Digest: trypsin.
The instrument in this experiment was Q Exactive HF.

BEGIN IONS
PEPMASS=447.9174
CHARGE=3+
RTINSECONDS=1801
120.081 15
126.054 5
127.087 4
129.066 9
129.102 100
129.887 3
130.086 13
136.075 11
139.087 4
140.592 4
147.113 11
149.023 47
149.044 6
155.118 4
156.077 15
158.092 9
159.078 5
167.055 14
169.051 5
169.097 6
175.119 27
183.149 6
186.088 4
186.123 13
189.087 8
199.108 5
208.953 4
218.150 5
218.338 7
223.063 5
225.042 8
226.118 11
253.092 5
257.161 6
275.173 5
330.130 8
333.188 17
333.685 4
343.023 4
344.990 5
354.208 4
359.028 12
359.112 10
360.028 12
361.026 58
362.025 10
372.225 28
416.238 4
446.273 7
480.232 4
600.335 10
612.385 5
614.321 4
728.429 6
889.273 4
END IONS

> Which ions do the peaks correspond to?
147.113 (y1 +K), 218.150 (y2 +A), 275.173 (y3 +G), 372.225 (y4 +P), 600.335 (y6 +DL), 728.429 (y7 +K), 186.123 (b2 +GK), 614.321 (b6), 129.102 (y1-H2O), 130.086 (y1-NH3), 257.161 (y3-H2O), 169.097 (b2-NH3)

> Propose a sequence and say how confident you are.
1. GKVDDVKDLPGAK 99%

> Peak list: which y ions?
y1, y2, y3, y4, y6 and y7.

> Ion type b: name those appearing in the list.
b2 and b6.

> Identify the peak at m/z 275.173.
It is y3 at m/z 275.173: the last 3 residues (GAK), charge 1+.

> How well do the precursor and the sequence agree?
The calculated m/z is 447.9173, so the error is +0.3 ppm.